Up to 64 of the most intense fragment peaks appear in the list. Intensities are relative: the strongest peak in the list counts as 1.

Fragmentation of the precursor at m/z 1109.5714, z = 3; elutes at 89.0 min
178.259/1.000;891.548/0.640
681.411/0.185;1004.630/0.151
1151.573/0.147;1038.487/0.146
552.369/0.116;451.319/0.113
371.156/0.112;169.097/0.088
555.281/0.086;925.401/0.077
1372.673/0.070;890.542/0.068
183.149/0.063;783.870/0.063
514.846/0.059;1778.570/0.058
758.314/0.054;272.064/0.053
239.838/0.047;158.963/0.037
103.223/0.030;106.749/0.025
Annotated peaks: 169.097: internal AP, 371.156: internal PASD, 451.319: y1, 552.369: y2, 555.281: internal PASDLA, 681.411: y3, 783.870: b15++, 891.548: y5, 925.401: b9, 1004.630: y6, 1038.487: b10, 1151.573: b11
Putative peptide: NADLHSGTELIVDNSMAPASDLALPLETK(tmtpro)
Certainty: fairly confident
Alternatives: -
Mods: a TMTpro tag on K29 | Chemical formula: C137[13C]7H237N35[15N]2O50S | Calculated mass: 3325.7036 Da | Mass error: -3.4 ppm | Intensity explained: 55% | Protein match: Microtubule-associated protein 4 (Map4, P27546) | Residues: 529-557 | Species: Mus musculus | Order not fixed by the main ion series: N1-E9, V12-S15, M16-A23, P25-L26

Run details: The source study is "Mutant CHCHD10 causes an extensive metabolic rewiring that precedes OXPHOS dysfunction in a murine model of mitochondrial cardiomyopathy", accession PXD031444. The sample analysed here came from Mus musculus. Sample details: material: heart. Digest: trypsin. Acquisition details: instrument Orbitrap Fusion Lumos, fragmentation HCD.